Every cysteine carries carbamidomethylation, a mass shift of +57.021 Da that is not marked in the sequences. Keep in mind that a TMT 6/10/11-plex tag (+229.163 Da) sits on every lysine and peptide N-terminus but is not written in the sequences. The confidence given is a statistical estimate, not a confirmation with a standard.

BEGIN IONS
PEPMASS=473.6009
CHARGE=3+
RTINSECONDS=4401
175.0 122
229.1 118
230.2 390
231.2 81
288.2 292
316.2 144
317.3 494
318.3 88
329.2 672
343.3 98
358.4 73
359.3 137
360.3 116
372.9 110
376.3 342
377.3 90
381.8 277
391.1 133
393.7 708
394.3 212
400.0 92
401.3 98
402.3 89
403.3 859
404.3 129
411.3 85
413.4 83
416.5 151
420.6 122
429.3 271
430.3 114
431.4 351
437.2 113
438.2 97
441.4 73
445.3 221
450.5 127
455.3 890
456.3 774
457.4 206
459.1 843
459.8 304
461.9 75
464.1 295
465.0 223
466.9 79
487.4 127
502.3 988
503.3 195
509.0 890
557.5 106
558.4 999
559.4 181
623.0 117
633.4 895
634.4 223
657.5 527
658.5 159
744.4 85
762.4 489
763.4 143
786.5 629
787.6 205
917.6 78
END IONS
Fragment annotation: {"175.0": "y1+", "288.2": "y2+", "317.3": "y5++", "329.2": "b5++", "381.8": "y6++", "393.7": "b6++", "403.3": "y3+", "404.3": "y3+ isotope", "431.4": "y7++", "450.5": "b7-H2O++", "459.1": "b7++", "466.9": "y8++", "487.4": "b3+", "502.3": "y4+", "503.3": "y4+ isotope", "509.0": "b8++", "557.5": "b9-H2O++", "558.4": "b4+", "559.4": "b4+ isotope", "623.0": "b10++", "633.4": "y5+", "634.4": "y5+ isotope", "657.5": "b5+", "658.5": "b5+ isotope", "762.4": "y6+", "763.4": "y6+ isotope", "786.5": "b6+", "787.6": "b6+ isotope", "917.6": "b7+"}
Peptide call: TGVAVEMVDLR
Match confidence: near certain, 99%
Other candidates: n/a
Modified residues: only the fixed ones | Elemental formula: C58[13C]4H108N15[15N]O19S | Error: +0.5 ppm | Explained intensity: 64% | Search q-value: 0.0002

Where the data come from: The sample was obtained from Synechococcus elongatus PCC 7942 = FACHB-805. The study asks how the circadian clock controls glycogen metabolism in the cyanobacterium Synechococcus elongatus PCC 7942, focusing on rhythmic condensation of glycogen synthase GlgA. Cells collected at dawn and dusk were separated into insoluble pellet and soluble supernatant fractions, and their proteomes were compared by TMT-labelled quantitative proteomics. Experimental condition: strain: PCC 7942; time: dawn; extract: soluble supernatant fraction. Proteins were cut into peptides with trypsin. MS/MS on Orbitrap Fusion Lumos, fragmentation by CID. Fragment tolerance: 0.5 m/z.